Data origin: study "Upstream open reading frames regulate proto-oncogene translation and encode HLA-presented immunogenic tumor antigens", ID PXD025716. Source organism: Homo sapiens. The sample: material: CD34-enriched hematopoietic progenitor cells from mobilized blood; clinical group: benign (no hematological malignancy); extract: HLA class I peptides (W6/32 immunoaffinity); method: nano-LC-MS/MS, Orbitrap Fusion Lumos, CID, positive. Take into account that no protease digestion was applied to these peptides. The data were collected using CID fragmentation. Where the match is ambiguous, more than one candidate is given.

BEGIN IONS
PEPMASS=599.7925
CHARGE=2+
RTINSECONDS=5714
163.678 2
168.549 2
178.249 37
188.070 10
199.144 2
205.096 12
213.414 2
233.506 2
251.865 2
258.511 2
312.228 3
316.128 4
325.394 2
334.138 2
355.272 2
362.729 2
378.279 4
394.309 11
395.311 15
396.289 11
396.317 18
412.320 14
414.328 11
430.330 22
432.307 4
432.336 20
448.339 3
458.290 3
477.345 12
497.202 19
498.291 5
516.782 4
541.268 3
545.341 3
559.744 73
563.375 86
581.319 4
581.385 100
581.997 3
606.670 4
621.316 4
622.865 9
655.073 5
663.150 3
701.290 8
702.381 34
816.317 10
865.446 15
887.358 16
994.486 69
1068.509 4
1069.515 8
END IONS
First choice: VVLADGFYEW
Conf.: 99%
Molecular formula: C59H79N11O16; Bonds covered: 7 of 9; From protein: Abasic site processing protein HMCES (HMCES, Q96FZ2); Organism: Homo sapiens; Order not shown by the fragments: G6-F7
Identified fragments:
b(2)	199.144
y(1)	205.096
b(3)	312.228
y(2)-18	316.128
y(2)	334.138
y(3)	497.202
b(5)	498.291
y(5)	701.290
b(7)	702.381
y(6)	816.317
b(8)	865.446
y(7)	887.358
b(9)	994.486